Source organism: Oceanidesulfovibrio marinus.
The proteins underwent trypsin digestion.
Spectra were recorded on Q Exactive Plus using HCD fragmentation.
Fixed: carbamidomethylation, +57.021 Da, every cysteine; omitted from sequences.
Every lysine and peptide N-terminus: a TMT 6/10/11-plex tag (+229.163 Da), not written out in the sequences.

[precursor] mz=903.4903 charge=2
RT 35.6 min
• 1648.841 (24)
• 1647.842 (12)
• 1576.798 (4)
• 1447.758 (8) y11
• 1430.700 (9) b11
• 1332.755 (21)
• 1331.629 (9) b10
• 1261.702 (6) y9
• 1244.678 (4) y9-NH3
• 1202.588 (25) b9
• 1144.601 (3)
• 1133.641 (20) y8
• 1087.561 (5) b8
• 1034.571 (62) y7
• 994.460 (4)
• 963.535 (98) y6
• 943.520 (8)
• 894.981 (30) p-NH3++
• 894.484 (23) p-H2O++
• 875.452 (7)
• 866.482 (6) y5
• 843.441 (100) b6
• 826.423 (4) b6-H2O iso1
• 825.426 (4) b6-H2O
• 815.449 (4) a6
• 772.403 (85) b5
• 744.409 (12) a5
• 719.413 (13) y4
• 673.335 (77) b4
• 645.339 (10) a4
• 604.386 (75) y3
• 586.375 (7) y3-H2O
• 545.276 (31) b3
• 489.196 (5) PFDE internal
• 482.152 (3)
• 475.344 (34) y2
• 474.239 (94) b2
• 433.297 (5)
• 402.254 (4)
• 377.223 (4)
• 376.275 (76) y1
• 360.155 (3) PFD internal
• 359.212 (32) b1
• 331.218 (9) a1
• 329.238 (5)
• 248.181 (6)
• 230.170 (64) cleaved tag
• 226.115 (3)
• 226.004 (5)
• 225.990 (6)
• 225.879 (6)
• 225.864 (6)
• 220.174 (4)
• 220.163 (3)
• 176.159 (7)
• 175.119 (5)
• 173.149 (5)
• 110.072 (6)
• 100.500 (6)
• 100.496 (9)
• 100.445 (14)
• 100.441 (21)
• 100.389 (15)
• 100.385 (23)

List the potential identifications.
EDAQVAPFDEVK
Confidence in the match: very strong, 99%
Alternatives: none found